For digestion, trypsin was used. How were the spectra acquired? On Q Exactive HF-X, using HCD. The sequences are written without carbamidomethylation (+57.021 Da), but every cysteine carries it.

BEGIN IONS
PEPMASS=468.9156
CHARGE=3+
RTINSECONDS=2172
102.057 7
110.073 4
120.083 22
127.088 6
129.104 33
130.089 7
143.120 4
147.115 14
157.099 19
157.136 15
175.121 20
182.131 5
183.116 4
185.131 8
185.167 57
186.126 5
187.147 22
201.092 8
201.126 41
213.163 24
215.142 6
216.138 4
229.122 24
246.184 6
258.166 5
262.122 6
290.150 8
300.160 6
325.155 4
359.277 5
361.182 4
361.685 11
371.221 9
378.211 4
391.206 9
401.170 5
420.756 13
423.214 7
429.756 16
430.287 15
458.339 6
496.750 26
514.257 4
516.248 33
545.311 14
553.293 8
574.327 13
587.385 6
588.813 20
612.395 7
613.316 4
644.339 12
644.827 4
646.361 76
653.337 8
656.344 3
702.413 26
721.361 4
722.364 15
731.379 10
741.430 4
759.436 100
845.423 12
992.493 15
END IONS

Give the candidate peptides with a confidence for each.
VEAIFNSKPEDR (99%)

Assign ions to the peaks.
175.121 [y1]; 290.150 [y2]; 516.248 [y4]; 644.339 [y5]; 731.379 [y6]; 845.423 [y7]; 423.214 [y7²⁺]; 992.493 [y8]; 496.750 [y8²⁺]; 553.293 [y9²⁺]; 588.813 [y10²⁺]; 653.337 [y11²⁺]; 229.122 [b2]; 300.160 [b3]; 201.092 [y3-H2O²⁺]; 644.827 [y11-NH3²⁺]; 656.344 [b6-H2O]; 201.126 [a2]; 102.057 [imm E]; 120.083 [imm F]

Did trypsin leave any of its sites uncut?
No missed sites.

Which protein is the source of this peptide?
Chromosome partition protein Smc (smc, A0AAW8R7D9, Carnobacterium divergens), residues 146 to 157 (not unique: other genes encoding it, 1).

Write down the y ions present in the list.
y1, y2, y4, y5, y6, y7, y8, y9, y10 and y11.